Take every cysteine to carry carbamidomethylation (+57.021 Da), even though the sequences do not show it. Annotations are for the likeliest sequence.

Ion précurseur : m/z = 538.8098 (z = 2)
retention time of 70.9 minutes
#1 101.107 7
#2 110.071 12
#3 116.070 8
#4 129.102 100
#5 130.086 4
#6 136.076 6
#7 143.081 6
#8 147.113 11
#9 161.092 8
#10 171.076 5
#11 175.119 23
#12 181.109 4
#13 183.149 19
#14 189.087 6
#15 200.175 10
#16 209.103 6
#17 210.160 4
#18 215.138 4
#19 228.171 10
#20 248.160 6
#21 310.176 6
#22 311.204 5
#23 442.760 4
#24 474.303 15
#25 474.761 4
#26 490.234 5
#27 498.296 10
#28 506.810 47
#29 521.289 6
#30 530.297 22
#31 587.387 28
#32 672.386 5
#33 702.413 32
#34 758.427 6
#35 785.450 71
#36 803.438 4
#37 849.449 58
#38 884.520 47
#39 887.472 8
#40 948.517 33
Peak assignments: 175.119 (y1), 474.303 (y4), 587.387 (y5), 702.413 (y6), 849.449 (y7), 948.517 (y8), 474.761 (y8++), 228.171 (b2), 490.234 (b4), 803.438 (b7), 785.450 (y7-CH4SO), 884.520 (y8-CH4SO), 442.760 (y8-CH4SO++), 210.160 (b2-H2O), 101.107 (a1), 200.175 (a2), 506.810 (precursor-CH4SO++), 530.297 (precursor-NH3++)
Proposed sequence: KVM[+15.9949]DLSIVR
Estimated confidence: secure
Elemental formula: C46H85N13O14S | Intensity explained: 63% | Source protein: Nuclear factor NF-kappa-B p100 subunit (NFKB2, Q00653) | Location: 183-191 | Organism: Homo sapiens | Residues the ladder does not order: S6-I7

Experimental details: Source organism: Homo sapiens. The protease used was trypsin. The fragments were produced by HCD.